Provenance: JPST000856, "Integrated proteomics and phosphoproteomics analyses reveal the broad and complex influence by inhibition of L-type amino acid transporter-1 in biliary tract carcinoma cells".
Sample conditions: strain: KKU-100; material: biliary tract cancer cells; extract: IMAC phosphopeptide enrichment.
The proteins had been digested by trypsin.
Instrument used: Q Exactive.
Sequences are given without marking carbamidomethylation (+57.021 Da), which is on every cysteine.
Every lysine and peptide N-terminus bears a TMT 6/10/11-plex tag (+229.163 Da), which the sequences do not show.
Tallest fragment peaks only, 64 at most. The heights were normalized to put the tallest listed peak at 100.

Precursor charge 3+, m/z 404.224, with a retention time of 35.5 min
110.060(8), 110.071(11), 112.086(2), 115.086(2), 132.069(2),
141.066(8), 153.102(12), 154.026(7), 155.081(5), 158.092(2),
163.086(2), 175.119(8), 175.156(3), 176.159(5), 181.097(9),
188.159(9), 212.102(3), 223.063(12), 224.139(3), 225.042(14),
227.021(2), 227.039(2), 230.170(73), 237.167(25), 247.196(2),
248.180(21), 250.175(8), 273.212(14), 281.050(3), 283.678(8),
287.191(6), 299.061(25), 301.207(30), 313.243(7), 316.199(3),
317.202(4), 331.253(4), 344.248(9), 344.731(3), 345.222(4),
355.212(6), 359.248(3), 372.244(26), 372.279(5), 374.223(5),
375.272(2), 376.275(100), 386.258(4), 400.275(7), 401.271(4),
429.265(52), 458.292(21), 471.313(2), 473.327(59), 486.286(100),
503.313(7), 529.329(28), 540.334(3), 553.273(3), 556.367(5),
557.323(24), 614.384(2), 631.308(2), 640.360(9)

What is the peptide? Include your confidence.
AAGGAT[Phospho]PK - near certain

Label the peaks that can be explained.
376.275  y1+
473.327  y2+
237.167  y2++
301.207  b1+
372.244  b2+
429.265  b3+
486.286  b4+
557.323  b5+
359.248  y1-NH3+
556.367  y3-H3PO4+
640.360  b6-H3PO4+
273.212  a1+
344.248  a2+
401.271  a3+
458.292  a4+
529.329  a5+
230.170  whole tag

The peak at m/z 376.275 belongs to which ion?
m/z 376.275 is y1+: the last residue (K), charge 1+.

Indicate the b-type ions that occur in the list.
b1, b2, b3, b4 and b5.

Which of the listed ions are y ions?
y1 and y2.